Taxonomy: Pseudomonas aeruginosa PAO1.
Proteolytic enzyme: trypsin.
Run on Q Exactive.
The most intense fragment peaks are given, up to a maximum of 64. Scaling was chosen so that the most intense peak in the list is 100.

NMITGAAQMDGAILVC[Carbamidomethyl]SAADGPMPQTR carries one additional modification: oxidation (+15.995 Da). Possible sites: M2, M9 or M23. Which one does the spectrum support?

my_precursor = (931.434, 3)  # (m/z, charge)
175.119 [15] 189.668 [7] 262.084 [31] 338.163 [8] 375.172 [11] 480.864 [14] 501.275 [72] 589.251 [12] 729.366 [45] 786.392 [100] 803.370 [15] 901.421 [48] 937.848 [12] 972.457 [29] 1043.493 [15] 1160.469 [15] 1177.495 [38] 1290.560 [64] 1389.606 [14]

The modification resides on M2; written in full, NM[Oxidation]ITGAAQMDGAILVC[Carbamidomethyl]SAADGPMPQTR. The observation of b2 at 262.084, b3 at 375.172 and b8 at 803.370 is consistent with M2 and inconsistent with M9. It is M2, and not M23, that fits y7 at 786.392, y8 at 901.421 and b13 at 1290.560.

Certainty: near certain, 99%
Annotated peaks:
- 786.39: y7
- 501.28: y4
- 1290.56: b13
- 901.42: y8
- 729.37: y6
- 1177.50: b12
- 262.08: b2
- 972.46: y9
- 1043.49: y10
- 803.37: b8
- 1160.47: b12-NH3
- 175.12: y1
- 1389.61: y13
- 375.17: b3